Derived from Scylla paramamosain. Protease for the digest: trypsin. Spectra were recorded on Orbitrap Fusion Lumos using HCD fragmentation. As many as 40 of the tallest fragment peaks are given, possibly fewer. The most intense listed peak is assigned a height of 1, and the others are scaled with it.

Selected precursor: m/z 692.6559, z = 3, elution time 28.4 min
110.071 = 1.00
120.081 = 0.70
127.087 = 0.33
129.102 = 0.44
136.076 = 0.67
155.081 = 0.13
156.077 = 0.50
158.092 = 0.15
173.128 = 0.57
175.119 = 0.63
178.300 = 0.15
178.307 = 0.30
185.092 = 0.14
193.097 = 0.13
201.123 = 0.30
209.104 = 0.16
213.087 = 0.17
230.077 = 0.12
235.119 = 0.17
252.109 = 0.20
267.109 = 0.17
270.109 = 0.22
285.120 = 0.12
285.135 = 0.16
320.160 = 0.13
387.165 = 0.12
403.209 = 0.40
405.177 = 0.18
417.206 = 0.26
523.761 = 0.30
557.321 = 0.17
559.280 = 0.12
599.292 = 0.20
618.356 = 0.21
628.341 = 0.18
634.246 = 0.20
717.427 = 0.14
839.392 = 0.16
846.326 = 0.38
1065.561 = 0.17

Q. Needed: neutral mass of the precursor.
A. The value is 2074.946 Da, the product of (m/z − 1.00728) and 3.

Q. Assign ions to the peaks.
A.
m/z 156.08: y1 +H
m/z 285.12: y2 +E
m/z 634.25: y5 +GYE
m/z 846.33: y7 +PD
m/z 201.12: b2 +SL
m/z 599.29: b5 +FHN
m/z 417.21: b7++ +PH
m/z 523.76: b9++ +VN
m/z 559.28: b10++ +A
m/z 267.11: y2-H2O
m/z 173.13: a2
m/z 185.09: int(PD-CO)
m/z 213.09: int(PD)
m/z 235.12: int(PH)
m/z 252.11: int(HN)
m/z 270.11: int(PDG)
m/z 285.14: int(FH)
m/z 110.07: Imm-H
m/z 120.08: Imm-F
m/z 136.08: Imm-Y

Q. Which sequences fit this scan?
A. SLFHNPHVNALPDGYEEH (high)

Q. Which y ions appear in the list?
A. y1, y2, y5 and y7.

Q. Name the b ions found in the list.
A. b2, b5, b7, b9 and b10.

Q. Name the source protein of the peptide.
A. Cytochrome c oxidase subunit (O3P69_009251, A0AAW0T9K8), residues 87 to 104.